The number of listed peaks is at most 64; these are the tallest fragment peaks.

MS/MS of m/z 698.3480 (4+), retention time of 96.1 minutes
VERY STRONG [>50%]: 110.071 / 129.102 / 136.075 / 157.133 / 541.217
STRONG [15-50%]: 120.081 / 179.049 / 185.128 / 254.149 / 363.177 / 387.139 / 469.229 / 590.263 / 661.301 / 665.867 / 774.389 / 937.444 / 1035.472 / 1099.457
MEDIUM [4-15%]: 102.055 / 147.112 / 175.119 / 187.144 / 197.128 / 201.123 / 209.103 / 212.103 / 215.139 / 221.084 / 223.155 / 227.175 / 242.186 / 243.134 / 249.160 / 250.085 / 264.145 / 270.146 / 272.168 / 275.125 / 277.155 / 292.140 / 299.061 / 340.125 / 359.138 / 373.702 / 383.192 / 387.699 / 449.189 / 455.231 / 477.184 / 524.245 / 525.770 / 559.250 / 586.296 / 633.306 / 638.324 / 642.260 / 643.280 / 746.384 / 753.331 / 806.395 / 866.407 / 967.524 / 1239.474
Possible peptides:
1) ALSDHHIYLEGTLLKPNM[Oxidation]VTPGHAC[Carbamidomethyl]	high, 99%
Mods: oxidation on M18 and carbamidomethylation on C25; Molecular formula: C122H192N34O37S2; Theoretical neutral mass: 2789.3629 Da; Error: -0.0 ppm; Intensity explained: 70%; Bonds covered: 13 of 24; Species: Homo sapiens; Observed mass: 2789.363 Da; Order not fixed by the main ion series: A1-L2, S3-H5, G11-K15, P16-V19, P21-G22
Fragment ions:
179.049: y1
250.085: y2
387.139: y3
541.217: y5
642.260: y6
1099.457: y10
806.395: y15(2+)
185.128: b2
524.245: b5
661.301: b6
774.389: b7
387.699: b7(2+)
937.444: b8
469.229: b8(2+)
525.770: b9(2+)
1035.472: y10-CH4SO
254.149: b3-H2O
157.133: a2
633.306: a6
187.144: internal TL-CO
197.128: internal TL-H2O
201.123: internal LS
209.103: internal HA
212.103: internal PN
215.139: internal TL
227.175: internal LL
242.186: internal LK
243.134: internal LE
249.160: internal IY-CO
275.125: internal HH
277.155: internal IY
292.140: internal PGH
340.125: internal SDH
359.138: internal PNM[Oxidation]
363.177: internal PGHA
477.184: internal SDHH
559.250: internal PNM[Oxidation]VT
102.055: imm(E)
110.071: imm(H)
136.075: imm(Y)

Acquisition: Species: Homo sapiens. Recorded for this sample: material: primary fibroblasts; treatment: untreated control; extract: nuclear protein fraction; method: LC-MS/MS Q Exactive, data-dependent, label-free. Fragmented using HCD.